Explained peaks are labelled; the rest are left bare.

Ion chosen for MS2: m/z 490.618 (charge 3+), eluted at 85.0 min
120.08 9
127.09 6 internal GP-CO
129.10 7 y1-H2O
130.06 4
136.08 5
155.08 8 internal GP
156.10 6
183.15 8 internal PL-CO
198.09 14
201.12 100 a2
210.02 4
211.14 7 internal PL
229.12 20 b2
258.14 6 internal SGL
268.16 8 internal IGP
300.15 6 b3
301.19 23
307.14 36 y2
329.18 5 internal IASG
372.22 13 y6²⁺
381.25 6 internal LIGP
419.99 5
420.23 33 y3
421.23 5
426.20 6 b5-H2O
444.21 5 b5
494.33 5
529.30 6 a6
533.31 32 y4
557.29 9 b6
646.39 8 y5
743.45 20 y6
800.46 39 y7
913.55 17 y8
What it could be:
* DIASGLIGPLIIC[Carbamidomethyl]K (prob. 0.99)
Modifications: carbamidomethylation on C13
Molecular formula: C66H116N16O19S
Source protein: Ceruloplasmin (CP, P00450)
Location: 188-201
Species: Homo sapiens
Observed mass: 1468.832 Da

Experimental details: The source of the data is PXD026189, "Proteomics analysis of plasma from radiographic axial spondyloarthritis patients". Species: Homo sapiens. Experimental condition: material: depleted plasma; time: baseline; treatment: none (pre-treatment); clinical group: axial spondyloarthritis, non-responder. Cleaved with trypsin. The measurements were made on Q Exactive HF.